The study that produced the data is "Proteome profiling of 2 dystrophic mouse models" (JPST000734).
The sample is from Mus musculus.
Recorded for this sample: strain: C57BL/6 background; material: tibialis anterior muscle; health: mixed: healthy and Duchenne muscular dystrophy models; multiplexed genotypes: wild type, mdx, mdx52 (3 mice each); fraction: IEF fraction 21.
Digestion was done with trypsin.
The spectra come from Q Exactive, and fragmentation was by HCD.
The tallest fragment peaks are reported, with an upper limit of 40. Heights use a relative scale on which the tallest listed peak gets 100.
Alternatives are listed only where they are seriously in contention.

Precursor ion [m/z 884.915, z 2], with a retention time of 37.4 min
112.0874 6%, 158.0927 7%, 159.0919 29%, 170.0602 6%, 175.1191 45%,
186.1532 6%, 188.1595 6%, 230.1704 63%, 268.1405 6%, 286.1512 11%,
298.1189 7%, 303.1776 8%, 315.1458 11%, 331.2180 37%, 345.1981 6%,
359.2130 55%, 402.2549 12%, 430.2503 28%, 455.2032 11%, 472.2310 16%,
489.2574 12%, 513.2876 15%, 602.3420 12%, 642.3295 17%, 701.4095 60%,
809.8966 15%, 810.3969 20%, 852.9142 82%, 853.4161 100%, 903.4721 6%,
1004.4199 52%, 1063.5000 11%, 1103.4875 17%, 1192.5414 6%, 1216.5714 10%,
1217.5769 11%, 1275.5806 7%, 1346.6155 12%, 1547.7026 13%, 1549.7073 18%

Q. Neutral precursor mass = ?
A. 1767.815 Da, where the mass equals 2 times (m/z − 1.00728).

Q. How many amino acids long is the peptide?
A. 12 amino acid residues.

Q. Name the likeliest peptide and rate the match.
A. (+229.16)-EAM(+15.99)EC(+57.02)SDVIWQR
Conf.: almost certain

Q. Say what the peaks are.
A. imm R-17 at 112.0874, y1-17 at 158.0927, imm W at 159.0919, y1 at 175.1191, intact tag at 230.1704, y2-17 at 286.1512, y2 at 303.1776, int. WQ at 315.1458, a1 at 331.2180, b1 at 359.2130, a2 at 402.2549, b2 at 430.2503, y3-17 at 472.2310, y3 at 489.2574, b3-64 at 513.2876, y4 at 602.3420, b4-64 at 642.3295, y5 at 701.4095, precursor-64(2+) at 852.9142, precursor-64(2+) isotope at 853.4161, y7 at 903.4721, b7-64 at 1004.4199, y8 at 1063.5000, b8-64 at 1103.4875, y9 at 1192.5414, b9-64 at 1216.5714, b9-64 isotope at 1217.5769, y10-64 at 1275.5806, y11-64 at 1346.6155

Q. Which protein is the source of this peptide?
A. LanC-like protein 2 (Lancl2, Q9JJK2), residues 346 to 357.